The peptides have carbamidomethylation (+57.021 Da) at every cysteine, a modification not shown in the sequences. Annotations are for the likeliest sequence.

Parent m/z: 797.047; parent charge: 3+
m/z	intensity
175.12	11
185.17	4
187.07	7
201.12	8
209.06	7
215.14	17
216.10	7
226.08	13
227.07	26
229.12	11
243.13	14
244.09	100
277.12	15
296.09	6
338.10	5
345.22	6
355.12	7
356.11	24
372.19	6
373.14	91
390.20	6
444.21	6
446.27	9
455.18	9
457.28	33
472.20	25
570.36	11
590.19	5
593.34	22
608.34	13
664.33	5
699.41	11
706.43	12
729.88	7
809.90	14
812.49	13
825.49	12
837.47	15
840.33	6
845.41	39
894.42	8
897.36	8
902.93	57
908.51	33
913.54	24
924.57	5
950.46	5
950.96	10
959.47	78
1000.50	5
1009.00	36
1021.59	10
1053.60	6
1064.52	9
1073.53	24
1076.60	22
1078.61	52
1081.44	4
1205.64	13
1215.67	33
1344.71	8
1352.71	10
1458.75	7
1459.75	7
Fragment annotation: y1+ at 175.12 | y3+ at 345.22 | y4+ at 446.27 | y5+ at 593.34 | y6+ at 706.43 | y7+ at 837.47 | y8+ at 908.51 | y9+ at 1021.59 | y10+ at 1078.61 | y11+ at 1215.67 | y11++ at 608.34 | y12+ at 1344.71 | y13+ at 1458.75 | y13++ at 729.88 | y14++ at 809.90 | y15++ at 845.41 | y16++ at 902.93 | y17++ at 959.47 | y18++ at 1009.00 | y19++ at 1073.53 | b2+ at 244.09 | b3+ at 373.14 | b4+ at 472.20 | y16-NH3++ at 894.42 | y17-H2O++ at 950.46 | y17-NH3++ at 950.96 | y18-NH3++ at 1000.50 | y19-H2O++ at 1064.52 | b2-H2O+ at 226.08 | b2-NH3+ at 227.07 | b3-H2O+ at 355.12 | b3-NH3+ at 356.11 | b4-NH3+ at 455.18 | a2+ at 216.10 | a4+ at 444.21 | internal-DA at 187.07 | internal-EV-CO at 201.12 | internal-EV at 229.12 | y13+ 13C at 1459.75
Matches: {"DQEVIDACNEHGIAMIFTGLR": 0.99}
Formula: C101H161N29O34S2 | Calculated mass: 2388.1202 Da | Bonds covered: 18 of 20 | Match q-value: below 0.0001 | Taxon: Aquifex aeolicus | Residues whose order the peaks leave open: D1-Q2, G19-L20
Probably co-isolated: ELFEYTLELPNVK, charge 2, m/z 797.92; its peaks: b2+ at 243.13 | b3+ at 390.20 | y4+ at 457.28 | y5+ at 570.36 | y6+ at 699.41 | y7+ at 812.49 | y8+ at 913.54 | y9+ at 1076.60 | y10+ at 1205.64 | y11+ at 1352.71

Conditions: organism=Aquifex aeolicus. Conditions of this sample: strain: VF5; material: cells; medium: SME mineral medium with thiosulfate under H2/CO2; time: late exponential phase; extract: total protein extract (5% SDS), S-Trap digestion. Proteins were proteolysed with trypsin. MS2 spectra: HCD, acquired on Q Exactive.